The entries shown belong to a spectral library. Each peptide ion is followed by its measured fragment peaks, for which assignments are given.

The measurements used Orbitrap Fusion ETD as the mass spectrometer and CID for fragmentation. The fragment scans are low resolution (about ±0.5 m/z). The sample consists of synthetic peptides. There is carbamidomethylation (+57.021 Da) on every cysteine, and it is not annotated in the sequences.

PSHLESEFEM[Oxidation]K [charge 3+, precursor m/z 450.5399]
217.1 0.08
268.5 0.11
282.8 0.52 (b5++)
285.6 0.09
294.2 0.18 (y2+)
304.1 0.08 (b3-H2O+)
317.4 0.07 (b6-H2O++)
322.1 0.12 (b3+)
326.1 0.13 (b6++)
375.9 0.08
376.8 0.14
381.9 0.20
390.7 0.23 (b7++)
391.3 0.12
393.7 0.13 (y6++)
404.2 0.08
405.2 0.12 (y3-H2O+)
407.2 0.14 (a4+)
413.3 0.08
422.4 0.10
423.3 0.38 (y3+)
424.3 0.08 (y3+ isotope)
428.5 0.11
429.4 0.84
430.5 0.08
431.2 0.08
432.1 0.25
433.1 0.20
434.1 0.11
435.2 0.31 (b4+)
436.2 0.15
437.2 0.12
437.9 0.09
438.8 0.35
441.5 0.50
442.2 0.11
443.0 0.11
443.9 0.19
444.7 1.00 (precursor-H2O+++)
464.2 0.08 (b8++)
501.1 0.08
506.0 0.10
514.9 0.11 (y8++)
519.7 0.10
528.9 0.21 (b9++)
543.1 0.07
552.3 0.07 (y4-H2O+)
562.1 0.07
564.3 0.19 (b5+)
567.2 0.07
568.4 0.08
570.1 0.70 (y4+)
571.3 0.16
574.8 0.10
582.5 0.08
583.5 0.18 (y9++)
584.3 0.07
590.4 0.08
602.5 0.10 (b10++)
627.0 0.15 (y10++)
699.3 0.10 (y5+)
780.3 0.10 (b7+)
786.3 0.33 (y6+)
787.3 0.11 (y6+ isotope)
Conf.: 99%